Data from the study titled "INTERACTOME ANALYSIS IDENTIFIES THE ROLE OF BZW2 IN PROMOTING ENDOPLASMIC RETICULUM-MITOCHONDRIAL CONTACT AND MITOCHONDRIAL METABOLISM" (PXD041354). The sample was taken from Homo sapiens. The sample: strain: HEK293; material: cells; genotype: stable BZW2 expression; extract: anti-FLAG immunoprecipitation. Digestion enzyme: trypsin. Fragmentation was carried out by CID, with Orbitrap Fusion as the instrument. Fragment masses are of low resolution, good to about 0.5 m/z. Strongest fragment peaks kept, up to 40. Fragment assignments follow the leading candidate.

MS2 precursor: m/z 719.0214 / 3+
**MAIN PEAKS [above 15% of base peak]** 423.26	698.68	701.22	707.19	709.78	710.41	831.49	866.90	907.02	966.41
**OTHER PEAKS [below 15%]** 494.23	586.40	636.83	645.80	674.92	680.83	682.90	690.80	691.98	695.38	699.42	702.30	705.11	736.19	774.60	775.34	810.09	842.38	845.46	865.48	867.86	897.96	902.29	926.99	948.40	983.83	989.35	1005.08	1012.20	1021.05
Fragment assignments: 423.26 -> y3 +YLK, 494.23 -> y4 +A, 736.19 -> y6 +EL, 865.48 -> y7 +E, 966.41 -> y8 +T, 705.11 -> y12++, 907.02 -> y15++ +EM[Oxidation]Q, 1021.05 -> y17++ +DL, 989.35 -> b8, 645.80 -> b11++ +SLT, 710.41 -> b12++ +E, 831.49 -> b14++ +EL, 866.90 -> b15++ +A, 1005.08 -> b17++ +YL, 586.40 -> b10-H2O++, 636.83 -> b11-H2O++, 701.22 -> b12-H2O++, 842.38 -> y14++ or b7-H2O, 948.40 -> b16++ or y8-H2O
Candidate peptides: {"[Carbamyl]-ADLEM[Oxidation]QIESLTEELAYLK": "70%"}